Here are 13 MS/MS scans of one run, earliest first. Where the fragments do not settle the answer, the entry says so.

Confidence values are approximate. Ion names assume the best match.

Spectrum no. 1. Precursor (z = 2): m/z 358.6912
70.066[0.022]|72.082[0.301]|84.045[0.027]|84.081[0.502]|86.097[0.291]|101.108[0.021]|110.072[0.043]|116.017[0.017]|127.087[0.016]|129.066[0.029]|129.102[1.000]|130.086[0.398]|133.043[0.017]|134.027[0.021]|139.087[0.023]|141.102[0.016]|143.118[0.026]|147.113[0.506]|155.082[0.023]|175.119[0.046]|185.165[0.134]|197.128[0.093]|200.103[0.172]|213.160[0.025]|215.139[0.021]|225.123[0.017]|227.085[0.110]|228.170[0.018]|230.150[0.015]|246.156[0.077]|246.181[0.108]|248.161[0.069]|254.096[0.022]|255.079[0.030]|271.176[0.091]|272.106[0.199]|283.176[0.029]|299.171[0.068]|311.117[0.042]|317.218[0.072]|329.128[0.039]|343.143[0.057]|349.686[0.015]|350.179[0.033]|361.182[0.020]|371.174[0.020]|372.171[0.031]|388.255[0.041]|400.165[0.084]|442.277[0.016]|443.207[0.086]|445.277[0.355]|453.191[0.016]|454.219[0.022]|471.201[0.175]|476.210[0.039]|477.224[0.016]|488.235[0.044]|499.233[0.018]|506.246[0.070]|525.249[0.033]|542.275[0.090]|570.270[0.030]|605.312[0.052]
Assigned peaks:
147.113,y1 +K
246.181,y2 +V
317.218,y3 +A
388.255,y4 +A
445.277,y5 +G
272.106,b2 +C[Pyro-carbamidomethyl]K
329.128,b3 +G
400.165,b4 +A
471.201,b5 +A
570.270,b6 +V
129.102,y1-H2O
130.086,y1-NH3
228.170,y2-H2O
254.096,b2-H2O
255.079,b2-NH3
311.117,b3-H2O
453.191,b5-H2O
116.017,a1
372.171,a4
443.207,a5
542.275,a6
349.686,prec-H2O(2+)
350.179,prec-NH3(2+)
129.066,internal-GA
200.103,internal-GAA
299.171,internal-GAAV
72.082,Imm-V
84.081,Imm-K-NH3
101.108,Imm-K
Proposed peptide: C[Pyro-carbamidomethyl]KGAAVK (75%) or anything else (25%)

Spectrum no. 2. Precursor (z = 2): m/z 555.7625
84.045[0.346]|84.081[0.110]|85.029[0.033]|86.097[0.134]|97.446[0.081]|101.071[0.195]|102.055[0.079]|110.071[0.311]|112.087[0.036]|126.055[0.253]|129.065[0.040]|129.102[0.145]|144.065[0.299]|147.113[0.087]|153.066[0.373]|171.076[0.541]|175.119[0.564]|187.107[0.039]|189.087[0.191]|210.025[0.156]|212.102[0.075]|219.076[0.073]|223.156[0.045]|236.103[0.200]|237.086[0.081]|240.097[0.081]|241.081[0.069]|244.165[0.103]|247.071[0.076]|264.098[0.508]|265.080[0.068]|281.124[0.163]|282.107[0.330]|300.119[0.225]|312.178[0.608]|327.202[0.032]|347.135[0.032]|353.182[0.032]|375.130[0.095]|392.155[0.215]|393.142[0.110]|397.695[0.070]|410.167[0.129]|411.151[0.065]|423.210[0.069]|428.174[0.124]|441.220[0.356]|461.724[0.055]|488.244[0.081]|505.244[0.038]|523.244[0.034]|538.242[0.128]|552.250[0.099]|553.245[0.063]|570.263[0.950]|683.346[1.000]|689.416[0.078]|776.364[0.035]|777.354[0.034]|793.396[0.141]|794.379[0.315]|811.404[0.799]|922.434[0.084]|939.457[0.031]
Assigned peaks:
175.119,y1 +R
312.178,y2 +H
441.220,y3 +E
570.263,y4 +E
683.346,y5 +I
811.404,y6 +Q
939.457,y7 +Q
300.119,b2 +[Acetyl]-EQ
428.174,b3 +Q
423.210,y3-H2O
552.250,y4-H2O
793.396,y6-H2O
794.379,y6-NH3
397.695,y6-NH3(2+)
922.434,y7-NH3
461.724,y7-NH3(2+)
282.107,b2-H2O
410.167,b3-H2O
411.151,b3-NH3
144.065,a1
84.045,Imm-E-H2O
86.097,Imm-L/I
101.071,Imm-Q
102.055,Imm-E
110.071,Imm-H
112.087,Imm-R-NH3
Proposed peptide: [Acetyl]-EQQIEEHR (85%) or anything else (15%)
Calculated mass: 1109.5102 Da; Error: +0.3 ppm; Source protein: Drebrin (Dbn1, Q9QXS6)

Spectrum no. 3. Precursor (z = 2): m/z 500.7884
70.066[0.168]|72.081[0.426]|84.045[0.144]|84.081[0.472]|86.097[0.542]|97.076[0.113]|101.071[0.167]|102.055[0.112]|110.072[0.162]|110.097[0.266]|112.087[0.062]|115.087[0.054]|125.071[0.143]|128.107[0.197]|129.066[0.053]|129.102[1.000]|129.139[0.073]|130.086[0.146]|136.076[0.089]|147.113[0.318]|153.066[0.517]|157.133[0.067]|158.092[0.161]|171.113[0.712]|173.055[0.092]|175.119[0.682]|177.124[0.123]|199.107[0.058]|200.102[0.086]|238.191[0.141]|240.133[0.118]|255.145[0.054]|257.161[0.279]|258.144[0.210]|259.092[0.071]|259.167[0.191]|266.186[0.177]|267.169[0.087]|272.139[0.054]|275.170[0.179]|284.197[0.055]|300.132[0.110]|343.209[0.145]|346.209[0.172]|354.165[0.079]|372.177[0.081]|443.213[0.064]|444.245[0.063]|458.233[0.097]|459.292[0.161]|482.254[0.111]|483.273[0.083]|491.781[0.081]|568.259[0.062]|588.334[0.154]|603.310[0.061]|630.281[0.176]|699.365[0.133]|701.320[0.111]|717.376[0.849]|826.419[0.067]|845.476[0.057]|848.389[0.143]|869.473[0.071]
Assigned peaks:
147.113,y1 +K
275.170,y2 +Q
346.209,y3 +A
459.292,y4 +L
588.334,y5 +E
717.376,y6 +E
845.476,y7 +K
284.197,b2 +[Acetyl]-LK
129.102,y1-H2O
130.086,y1-NH3
257.161,y2-H2O
258.144,y2-NH3
699.365,y6-H2O
266.186,b2-H2O
267.169,b2-NH3
128.107,a1
491.781,prec-H2O(2+)
354.165,internal-EEL-H2O
372.177,internal-EEL
443.213,internal-EELA
84.045,Imm-E-H2O
84.081,Imm-K-NH3
86.097,Imm-L/I
101.071,Imm-Q
102.055,Imm-E
Proposed peptide: [Acetyl]-LKEELAQK (55%) or LK[Acetyl]EELAQK (35%)
Source protein: Coronin-2B (Coro2b, Q8BH44)

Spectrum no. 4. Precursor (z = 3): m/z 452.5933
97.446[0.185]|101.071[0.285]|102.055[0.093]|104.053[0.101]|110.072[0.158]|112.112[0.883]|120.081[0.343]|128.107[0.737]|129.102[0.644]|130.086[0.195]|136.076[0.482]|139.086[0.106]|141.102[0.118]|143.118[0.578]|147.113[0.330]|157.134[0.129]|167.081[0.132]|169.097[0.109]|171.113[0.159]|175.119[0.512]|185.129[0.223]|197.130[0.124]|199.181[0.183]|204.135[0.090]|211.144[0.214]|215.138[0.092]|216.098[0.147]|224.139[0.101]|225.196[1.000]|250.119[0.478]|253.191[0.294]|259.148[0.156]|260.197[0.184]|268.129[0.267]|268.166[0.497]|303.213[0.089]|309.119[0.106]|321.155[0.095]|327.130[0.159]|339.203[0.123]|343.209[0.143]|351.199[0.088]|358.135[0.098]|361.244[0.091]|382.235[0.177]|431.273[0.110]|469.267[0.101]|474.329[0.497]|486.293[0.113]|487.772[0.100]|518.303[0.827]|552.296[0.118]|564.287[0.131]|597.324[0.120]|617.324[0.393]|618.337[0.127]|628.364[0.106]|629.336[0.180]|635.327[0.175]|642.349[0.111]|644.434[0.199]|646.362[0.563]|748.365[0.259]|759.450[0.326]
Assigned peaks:
175.119,y1 +R
303.213,y2 +K
431.273,y3 +Q
518.303,y4 +S
646.362,y5 +Q
759.450,y6 +L
487.772,y8(2+) +SQ
552.296,y9(2+) +E
253.191,b2 +[Delta:H(2)C(2)]-LL
382.235,b3 +E
469.267,b4 +S
597.324,b5 +Q
629.336,y5-NH3
112.112,a1
225.196,a2
101.071,Imm-Q
102.055,Imm-E
Proposed peptide: [Delta:H(2)C(2)]-LLESQLQSQKR (85%) or anything else (15%)
Calculated mass: 1354.7569 Da; Error: +0.9 ppm; Source protein: Unconventional myosin-Va (Myo5a, Q99104)

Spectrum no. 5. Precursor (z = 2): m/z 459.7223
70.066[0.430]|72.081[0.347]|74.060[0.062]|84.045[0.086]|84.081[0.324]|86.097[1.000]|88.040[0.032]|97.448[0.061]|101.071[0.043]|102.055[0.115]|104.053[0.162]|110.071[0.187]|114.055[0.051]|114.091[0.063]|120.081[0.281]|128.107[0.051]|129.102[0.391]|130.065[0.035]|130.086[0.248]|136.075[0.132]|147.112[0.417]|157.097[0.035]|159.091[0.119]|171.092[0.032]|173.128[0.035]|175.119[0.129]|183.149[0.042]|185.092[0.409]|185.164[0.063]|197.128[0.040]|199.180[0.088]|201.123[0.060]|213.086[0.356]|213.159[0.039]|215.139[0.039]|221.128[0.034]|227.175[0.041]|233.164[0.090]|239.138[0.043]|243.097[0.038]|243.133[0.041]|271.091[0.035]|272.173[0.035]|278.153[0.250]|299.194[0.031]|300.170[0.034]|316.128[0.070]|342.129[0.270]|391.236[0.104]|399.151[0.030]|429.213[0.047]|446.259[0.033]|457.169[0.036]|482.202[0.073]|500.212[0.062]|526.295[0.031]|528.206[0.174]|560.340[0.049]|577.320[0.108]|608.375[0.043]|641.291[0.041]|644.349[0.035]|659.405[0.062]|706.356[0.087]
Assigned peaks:
147.112,y1 +K
278.153,y2 +M
391.236,y3 +L
577.320,y4 +W
706.356,y5 +E
213.086,b2 +[Delta:H(2)C(2)]-AD
342.129,b3 +E
528.206,b4 +W
641.291,b5 +L
129.102,y1-H2O
130.086,y1-NH3
70.066,a1
185.092,a2
500.212,a4
272.173,internal-WL-CO
300.170,internal-WL
316.128,internal-EW
429.213,internal-EWL
84.045,Imm-E-H2O
84.081,Imm-K-NH3
86.097,Imm-L/I
88.040,Imm-D
102.055,Imm-E
104.053,Imm-M
159.091,Imm-W
Proposed peptide: [Delta:H(2)C(2)]-ADEWLMK (90%)
Calculated mass: 917.4317 Da; Error: -1.8 ppm

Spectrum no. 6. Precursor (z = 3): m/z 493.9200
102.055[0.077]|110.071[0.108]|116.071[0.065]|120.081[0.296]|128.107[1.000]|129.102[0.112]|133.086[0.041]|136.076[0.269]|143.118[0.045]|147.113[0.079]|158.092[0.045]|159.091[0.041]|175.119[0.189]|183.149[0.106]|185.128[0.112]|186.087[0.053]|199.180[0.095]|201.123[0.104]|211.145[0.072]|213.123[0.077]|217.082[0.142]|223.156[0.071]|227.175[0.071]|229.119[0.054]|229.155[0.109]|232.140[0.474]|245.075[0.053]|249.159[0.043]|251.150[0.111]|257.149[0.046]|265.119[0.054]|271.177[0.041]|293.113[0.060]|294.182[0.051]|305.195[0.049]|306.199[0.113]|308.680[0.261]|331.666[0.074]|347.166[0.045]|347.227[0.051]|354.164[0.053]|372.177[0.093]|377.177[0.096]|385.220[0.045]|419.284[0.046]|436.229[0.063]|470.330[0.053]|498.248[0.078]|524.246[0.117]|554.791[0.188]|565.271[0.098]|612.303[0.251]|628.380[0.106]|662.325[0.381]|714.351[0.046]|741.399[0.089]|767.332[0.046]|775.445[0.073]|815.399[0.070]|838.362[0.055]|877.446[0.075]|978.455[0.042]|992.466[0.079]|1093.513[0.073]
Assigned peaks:
175.119,y1 +R
232.140,y2 +G
347.166,y3 +D
308.680,y5(2+) +LR
498.248,y8(2+) +YTD
554.791,y9(2+) +L
612.303,y10(2+) +D
257.149,b2 +[Acetyl]-IT
372.177,b3 +D
158.092,y1-NH3
714.351,y6-NH3
815.399,y7-NH3
978.455,y8-NH3
354.164,b3-H2O
128.107,a1
229.155,a2
201.123,internal-DL-CO
217.082,internal-TD
229.119,internal-DL
265.119,internal-YT
385.220,internal-DLR
136.076,Imm-Y
Proposed peptide: [Acetyl]-ITDLYTDLRDGR (85%) or anything else (15%)
Calculated mass: 1478.7365 Da; Error: +1.1 ppm; Source protein: Spectrin beta chain, non-erythrocytic 1 (Sptbn1, Q62261)

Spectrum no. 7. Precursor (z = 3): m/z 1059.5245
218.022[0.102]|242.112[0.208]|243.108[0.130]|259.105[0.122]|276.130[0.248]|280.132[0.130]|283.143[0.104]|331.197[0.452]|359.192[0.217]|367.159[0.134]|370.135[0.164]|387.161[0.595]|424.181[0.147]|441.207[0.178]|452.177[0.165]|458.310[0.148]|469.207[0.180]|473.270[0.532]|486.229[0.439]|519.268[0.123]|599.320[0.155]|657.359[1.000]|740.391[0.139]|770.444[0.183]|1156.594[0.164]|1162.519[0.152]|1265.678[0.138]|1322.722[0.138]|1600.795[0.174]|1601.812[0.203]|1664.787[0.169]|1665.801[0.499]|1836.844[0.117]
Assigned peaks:
473.270,y4
657.359,y6 +PS
770.444,y7 +I
259.105,b3 +SGN
387.161,b4 +Q
486.229,b5 +V
359.192,y3-NH3
370.135,b4-NH3
469.207,b5-NH3
1162.519,b11-NH3
243.108,internal-NQ
Proposed peptide: SGNQVSEYISNTFLDKQHEVEIPSPTQK via the M+1 peak (50%) or SGNQVSEYISN[Deamidated]TFLDKQHEVEIPSPTQK (10%) or anything else (40%)

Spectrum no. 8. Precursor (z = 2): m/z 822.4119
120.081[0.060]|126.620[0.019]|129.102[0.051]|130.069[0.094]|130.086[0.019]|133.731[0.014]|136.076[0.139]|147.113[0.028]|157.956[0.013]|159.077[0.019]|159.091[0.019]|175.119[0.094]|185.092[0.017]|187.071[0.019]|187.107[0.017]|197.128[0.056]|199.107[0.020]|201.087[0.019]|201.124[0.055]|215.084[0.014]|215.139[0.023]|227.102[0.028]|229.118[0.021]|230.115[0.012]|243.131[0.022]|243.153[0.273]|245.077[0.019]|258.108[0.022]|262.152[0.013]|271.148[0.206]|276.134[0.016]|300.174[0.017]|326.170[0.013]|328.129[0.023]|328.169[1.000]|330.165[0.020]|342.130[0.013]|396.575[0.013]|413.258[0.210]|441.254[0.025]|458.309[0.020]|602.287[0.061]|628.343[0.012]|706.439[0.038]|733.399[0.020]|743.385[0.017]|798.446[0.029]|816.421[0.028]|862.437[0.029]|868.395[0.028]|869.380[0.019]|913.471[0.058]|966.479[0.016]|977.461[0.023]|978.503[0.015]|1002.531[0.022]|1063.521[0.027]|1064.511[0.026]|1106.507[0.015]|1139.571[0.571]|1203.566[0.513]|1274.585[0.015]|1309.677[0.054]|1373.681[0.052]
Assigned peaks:
175.119,y1 +R
458.309,y4 +GLL
733.399,y6 +QM[Oxidation]
862.437,y7 +E
977.461,y8 +D
1106.507,y9 +E
1203.566,y10 +P
602.287,y10(2+)
1373.681,y12 +GI
271.148,b2 +[Delta:H(2)C(2)]-IM
328.169,b3 +G
441.254,b4 +I
798.446,y7-CH4SO
913.471,y8-CH4SO
1139.571,y10-CH4SO
1309.677,y12-CH4SO
243.153,a2
300.174,a3
413.258,a4
199.107,internal-PE-CO
227.102,internal-PE
230.115,internal-EQ-CO
245.077,internal-ED
258.108,internal-EQ
342.130,internal-PED
Proposed peptide: [Delta:H(2)C(2)]-IMGIPEDEQM[Oxidation]GLLR (85%) or anything else (15%)
Calculated mass: 1642.8059 Da; Error: +2.1 ppm; Source protein: Myosin-9 (Myh9, Q8VDD5)

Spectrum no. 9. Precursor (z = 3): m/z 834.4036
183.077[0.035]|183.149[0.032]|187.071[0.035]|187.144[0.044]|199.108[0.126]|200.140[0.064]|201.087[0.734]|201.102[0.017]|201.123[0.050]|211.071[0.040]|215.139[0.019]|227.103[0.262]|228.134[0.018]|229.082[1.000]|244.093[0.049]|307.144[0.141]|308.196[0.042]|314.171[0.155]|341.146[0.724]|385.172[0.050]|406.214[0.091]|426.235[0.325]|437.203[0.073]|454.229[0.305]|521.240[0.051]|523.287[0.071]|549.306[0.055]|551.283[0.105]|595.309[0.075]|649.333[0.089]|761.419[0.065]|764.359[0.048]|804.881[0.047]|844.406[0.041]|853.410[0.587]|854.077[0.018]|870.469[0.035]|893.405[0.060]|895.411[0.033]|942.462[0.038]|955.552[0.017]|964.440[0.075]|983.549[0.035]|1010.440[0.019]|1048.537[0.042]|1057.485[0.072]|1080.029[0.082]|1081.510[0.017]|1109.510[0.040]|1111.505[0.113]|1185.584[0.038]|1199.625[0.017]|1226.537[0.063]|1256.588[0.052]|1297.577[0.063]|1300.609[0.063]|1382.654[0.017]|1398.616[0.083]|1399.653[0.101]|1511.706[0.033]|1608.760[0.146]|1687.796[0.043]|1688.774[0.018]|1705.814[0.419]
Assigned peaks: none made
Proposed peptide: none found

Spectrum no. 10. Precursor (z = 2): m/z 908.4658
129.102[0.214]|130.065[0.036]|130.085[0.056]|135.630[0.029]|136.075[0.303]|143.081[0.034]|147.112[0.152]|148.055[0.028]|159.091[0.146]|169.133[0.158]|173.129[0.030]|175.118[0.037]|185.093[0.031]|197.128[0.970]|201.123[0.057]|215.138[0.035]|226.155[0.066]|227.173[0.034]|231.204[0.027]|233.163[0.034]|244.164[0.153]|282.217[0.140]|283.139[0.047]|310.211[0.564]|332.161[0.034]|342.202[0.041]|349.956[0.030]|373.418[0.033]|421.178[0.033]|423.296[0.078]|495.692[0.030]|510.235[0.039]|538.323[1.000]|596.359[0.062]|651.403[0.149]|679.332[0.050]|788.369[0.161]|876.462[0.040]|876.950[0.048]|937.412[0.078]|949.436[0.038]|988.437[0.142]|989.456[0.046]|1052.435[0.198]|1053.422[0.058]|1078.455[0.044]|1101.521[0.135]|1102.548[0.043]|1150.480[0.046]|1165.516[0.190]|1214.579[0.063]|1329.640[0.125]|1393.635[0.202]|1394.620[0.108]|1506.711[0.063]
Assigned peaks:
147.112,y1 +K
244.164,y2 +P
679.332,y5 +C[Carbamidomethyl]KM[Oxidation]
937.412,y7 +EE
1052.435,y8 +D
1165.516,y9 +L
1393.635,y11 +DL
1506.711,y12 +L
197.128,b2 +[Delta:H(2)C(2)]-LG
310.211,b3 +I
423.296,b4 +L
538.323,b5 +D
651.403,b6 +L
129.102,y1-H2O
130.085,y1-NH3
226.155,y2-H2O
988.437,y8-CH4SO
1101.521,y9-CH4SO
1329.640,y11-CH4SO
169.133,a2
282.217,a3
876.462,prec-CH4SO(2+)
227.173,internal-IL
342.202,internal-ILD
Proposed peptide: [Delta:H(2)C(2)]-LGILDLLDEEC[Carbamidomethyl]KM[Oxidation]PK (90%)
Calculated mass: 1814.9158 Da; Error: +0.7 ppm; Source protein: Unconventional myosin-Va (Myo5a, Q99104)

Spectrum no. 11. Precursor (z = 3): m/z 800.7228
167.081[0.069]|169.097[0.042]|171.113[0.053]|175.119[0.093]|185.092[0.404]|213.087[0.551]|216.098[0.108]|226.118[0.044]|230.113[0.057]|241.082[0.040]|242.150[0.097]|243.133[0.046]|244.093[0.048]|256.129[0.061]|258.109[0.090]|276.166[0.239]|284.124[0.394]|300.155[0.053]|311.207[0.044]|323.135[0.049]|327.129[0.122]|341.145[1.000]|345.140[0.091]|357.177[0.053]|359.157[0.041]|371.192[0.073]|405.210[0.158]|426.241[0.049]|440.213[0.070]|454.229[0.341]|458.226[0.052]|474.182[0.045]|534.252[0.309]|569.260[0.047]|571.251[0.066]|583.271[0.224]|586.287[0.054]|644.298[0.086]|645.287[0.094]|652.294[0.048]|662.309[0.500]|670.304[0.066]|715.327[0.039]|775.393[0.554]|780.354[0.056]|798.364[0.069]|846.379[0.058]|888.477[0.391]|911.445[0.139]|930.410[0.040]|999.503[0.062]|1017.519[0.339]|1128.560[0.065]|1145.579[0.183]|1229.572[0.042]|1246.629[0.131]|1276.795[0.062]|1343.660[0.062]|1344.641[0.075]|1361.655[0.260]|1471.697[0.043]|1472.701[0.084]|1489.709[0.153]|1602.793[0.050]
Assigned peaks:
175.119,y1 +R
276.166,y2 +T
405.210,y3 +E
534.252,y4 +E
662.309,y5 +Q
775.393,y6 +L
888.477,y7 +L
1017.519,y8 +E
1145.579,y9 +Q
1246.629,y10 +T
1361.655,y11 +D
1489.709,y12 +Q
1602.793,y13 +L
213.087,b2 +[Delta:H(2)C(2)]-DA
284.124,b3 +A
341.145,b4 +G
454.229,b5 +L
583.271,b6 +E
670.304,b7 +S
798.364,b8 +Q
911.445,b9 +L
644.298,y5-H2O
645.287,y5-NH3
999.503,y8-H2O
1128.560,y9-NH3
1471.697,y12-H2O
323.135,b4-H2O
652.294,b7-H2O
780.354,b8-H2O
185.092,a2
256.129,a3
171.113,internal-GL
216.098,internal-SQ
230.113,internal-TQ
242.150,internal-QL
243.133,internal-LE
244.093,internal-QD
258.109,internal-QE
300.155,internal-GLE
327.129,internal-ESQ-H2O
345.140,internal-ESQ
357.177,internal-LQD
359.157,internal-TQE
371.192,internal-QEL
458.226,internal-LESQ
474.182,internal-DTQE
Proposed peptide: [Delta:H(2)C(2)]-DAAGLESQLQDTQELLQEETR (85%) or anything else (15%)
Calculated mass: 2399.1452 Da; Error: +0.6 ppm; Source protein: Myosin-10 (Myh10, Q61879)

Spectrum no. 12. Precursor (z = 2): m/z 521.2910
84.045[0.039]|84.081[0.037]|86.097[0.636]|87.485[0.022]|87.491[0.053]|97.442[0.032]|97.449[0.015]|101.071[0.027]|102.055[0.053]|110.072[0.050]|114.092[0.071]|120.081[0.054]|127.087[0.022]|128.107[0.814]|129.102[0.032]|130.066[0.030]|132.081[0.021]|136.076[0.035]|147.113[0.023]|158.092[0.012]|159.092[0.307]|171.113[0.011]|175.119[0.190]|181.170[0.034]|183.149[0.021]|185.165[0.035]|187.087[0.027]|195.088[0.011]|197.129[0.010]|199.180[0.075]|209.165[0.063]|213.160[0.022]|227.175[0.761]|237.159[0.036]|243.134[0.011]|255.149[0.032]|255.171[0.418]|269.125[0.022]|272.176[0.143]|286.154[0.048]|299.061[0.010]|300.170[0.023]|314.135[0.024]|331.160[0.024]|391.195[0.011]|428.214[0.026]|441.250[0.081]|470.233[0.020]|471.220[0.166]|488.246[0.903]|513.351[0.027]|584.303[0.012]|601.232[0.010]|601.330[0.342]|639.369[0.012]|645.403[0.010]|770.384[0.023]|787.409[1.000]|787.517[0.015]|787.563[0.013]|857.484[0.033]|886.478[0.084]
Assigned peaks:
175.119,y1 +R
391.195,y3 +SE
488.246,y4 +P
601.330,y5 +I
787.409,y6 +W
886.478,y7 +V
255.171,b2 +[Acetyl]-LV
441.250,b3 +W
158.092,y1-NH3
286.154,y2-H2O
470.233,y4-H2O
471.220,y4-NH3
584.303,y5-NH3
770.384,y6-NH3
237.159,b2-H2O
128.107,a1
227.175,a2
272.176,internal-WI-CO
300.170,internal-WI
314.135,internal-PSE
84.045,Imm-E-H2O
86.097,Imm-L/I
102.055,Imm-E
159.092,Imm-W
Proposed peptide: [Acetyl]-LVWIPSER (85%) or anything else (15%)
Calculated mass: 1040.5655 Da; Error: +1.9 ppm; Source protein: Myosin-10 (Myh10, Q61879)

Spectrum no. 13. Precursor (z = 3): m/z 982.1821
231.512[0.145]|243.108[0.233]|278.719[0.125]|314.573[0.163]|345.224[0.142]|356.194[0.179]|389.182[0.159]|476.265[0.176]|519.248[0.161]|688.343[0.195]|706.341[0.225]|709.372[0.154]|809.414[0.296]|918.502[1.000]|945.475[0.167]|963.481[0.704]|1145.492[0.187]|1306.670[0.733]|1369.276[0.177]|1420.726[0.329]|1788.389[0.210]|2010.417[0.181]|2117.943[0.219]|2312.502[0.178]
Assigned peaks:
918.502,y8
1306.670,y11 +PYQ
1420.726,y12 +N
243.108,b2 +NQ
356.194,b3 +I
519.248,b4 +Y
389.182,internal-PYQ
Proposed peptide: NQIYTYIGSIIASVNPYQPIAGLYER via the M+1 peak (60%) or anything else (40%)

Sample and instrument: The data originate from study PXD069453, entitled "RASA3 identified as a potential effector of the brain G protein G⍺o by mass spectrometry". Source species: Mus musculus. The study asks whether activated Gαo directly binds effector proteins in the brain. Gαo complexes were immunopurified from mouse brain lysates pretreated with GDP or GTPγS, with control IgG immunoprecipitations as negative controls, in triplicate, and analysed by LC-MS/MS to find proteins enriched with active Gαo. The sample: material: whole brain lysate immunoprecipitate; treatment: control IgG IP; extract: gel plug in-gel tryptic digest. The protease used was trypsin. Setup: Q Exactive Plus, HCD.